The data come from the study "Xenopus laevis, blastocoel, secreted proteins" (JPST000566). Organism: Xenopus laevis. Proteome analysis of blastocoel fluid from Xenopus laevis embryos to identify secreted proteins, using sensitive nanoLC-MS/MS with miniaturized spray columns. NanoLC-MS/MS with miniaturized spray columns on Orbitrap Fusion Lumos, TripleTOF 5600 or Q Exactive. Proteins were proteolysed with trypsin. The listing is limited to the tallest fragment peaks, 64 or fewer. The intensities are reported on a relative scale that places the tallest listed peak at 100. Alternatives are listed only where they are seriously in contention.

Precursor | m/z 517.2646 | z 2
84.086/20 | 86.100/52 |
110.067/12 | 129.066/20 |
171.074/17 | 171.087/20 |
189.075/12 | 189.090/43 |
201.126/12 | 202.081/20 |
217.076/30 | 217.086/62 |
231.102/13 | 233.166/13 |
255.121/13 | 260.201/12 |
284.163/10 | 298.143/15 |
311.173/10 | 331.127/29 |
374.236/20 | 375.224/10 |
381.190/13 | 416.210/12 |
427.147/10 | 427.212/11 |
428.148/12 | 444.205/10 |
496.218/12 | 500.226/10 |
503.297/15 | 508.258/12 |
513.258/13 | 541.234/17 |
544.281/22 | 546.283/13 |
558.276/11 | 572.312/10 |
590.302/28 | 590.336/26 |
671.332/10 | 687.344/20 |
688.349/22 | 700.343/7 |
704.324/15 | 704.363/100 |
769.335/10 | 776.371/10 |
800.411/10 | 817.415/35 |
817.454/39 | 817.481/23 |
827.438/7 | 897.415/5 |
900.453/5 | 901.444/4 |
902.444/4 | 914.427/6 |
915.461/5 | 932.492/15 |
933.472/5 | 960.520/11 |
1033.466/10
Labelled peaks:
260.201	y2 +LK
374.236	y3 +N
503.297	y4 +E
590.302	y5 +S
704.363	y6 +N
817.454	y7 +L
932.492	y8 +D
217.086	b2 +TD
444.205	b4 +LN
572.312	y5-H2O
687.344	y6-NH3
800.411	y7-NH3
914.427	y8-H2O
915.461	y8-NH3
513.258	b5-H2O
189.090	a2
508.258	precursor-H2O 2+
331.127	NSE internal
86.100	immonium L/I
Peptide matches:
1. TDLNSENLK | 99%
Monoisotopic mass: 1032.5088 Da
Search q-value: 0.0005
Measured neutral mass: 1032.515 Da
Order not fixed by the main ion series: L8-K9